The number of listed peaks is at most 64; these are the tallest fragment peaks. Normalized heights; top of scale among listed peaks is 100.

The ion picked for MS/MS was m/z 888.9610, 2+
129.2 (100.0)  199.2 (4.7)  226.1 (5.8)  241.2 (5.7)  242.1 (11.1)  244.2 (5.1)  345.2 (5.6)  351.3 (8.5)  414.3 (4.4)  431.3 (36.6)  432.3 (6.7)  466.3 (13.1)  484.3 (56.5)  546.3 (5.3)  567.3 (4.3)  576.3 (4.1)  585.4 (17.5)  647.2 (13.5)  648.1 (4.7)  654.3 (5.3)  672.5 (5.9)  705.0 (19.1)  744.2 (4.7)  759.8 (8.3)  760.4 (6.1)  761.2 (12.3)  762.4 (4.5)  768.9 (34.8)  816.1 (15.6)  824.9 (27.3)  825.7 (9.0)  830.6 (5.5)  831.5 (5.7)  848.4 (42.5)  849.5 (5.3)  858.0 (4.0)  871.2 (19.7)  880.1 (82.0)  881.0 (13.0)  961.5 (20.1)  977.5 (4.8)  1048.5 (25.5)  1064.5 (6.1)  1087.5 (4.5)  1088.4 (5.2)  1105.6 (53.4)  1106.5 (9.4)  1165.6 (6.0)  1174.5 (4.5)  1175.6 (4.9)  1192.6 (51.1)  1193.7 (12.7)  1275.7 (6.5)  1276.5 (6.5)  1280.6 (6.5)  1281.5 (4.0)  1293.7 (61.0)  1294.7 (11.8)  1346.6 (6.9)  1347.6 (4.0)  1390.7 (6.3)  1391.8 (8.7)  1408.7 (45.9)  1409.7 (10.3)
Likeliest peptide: [+27.9949]-VIKDTSGSISNTDRQK [90%]
Modified residues: formylation on the N-terminus
Molecular formula: C72H125N23O29
Theoretical neutral mass: 1775.9014 Da
Precursor mass error: +3.4 ppm
Share of listed intensity explained: 83%
Peak annotations: 129.2 y1-H2O; 241.2 b2; 351.3 b3-H2O; 414.3 y3-NH3; 431.3 y3; 432.3 y3 iso1; 466.3 b4-H2O; 484.3 b4; 546.3 y4; 567.3 b5-H2O; 585.4 b5; 647.2 y5 or y12(2+); 654.3 b6-H2O; 672.5 b6; 705.0 y13(2+); 761.2 y6; 762.4 y6 iso1; 768.9 y14(2+); 816.1 b15(2+); 830.6 y7-H2O; 831.5 y7-NH3; 848.4 y7; 849.5 y7 iso1; 880.1 precursor-H2O(2+); 961.5 y8; 1048.5 y9; 1087.5 y10-H2O; 1088.4 y10-NH3; 1105.6 y10; 1106.5 y10 iso1; 1174.5 y11-H2O; 1175.6 y11-NH3; 1192.6 y11; 1193.7 y11 iso1; 1275.7 y12-H2O; 1293.7 y12; 1294.7 y12 iso1; 1346.6 b13; 1347.6 b13 iso1; 1390.7 y13-H2O; 1408.7 y13; 1409.7 y13 iso1

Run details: The sample was prepared from Sus scrofa domesticus. Experimental condition: strain: Duroc; material: seminal plasma extracellular vesicles; method: nano-LC C18, Orbitrap Fusion Lumos, positive mode, data-dependent acquisition. The digest was prepared with trypsin. The technique used to fragment the peptides was HCD. Fragment masses are of low resolution, good to about 0.5 m/z.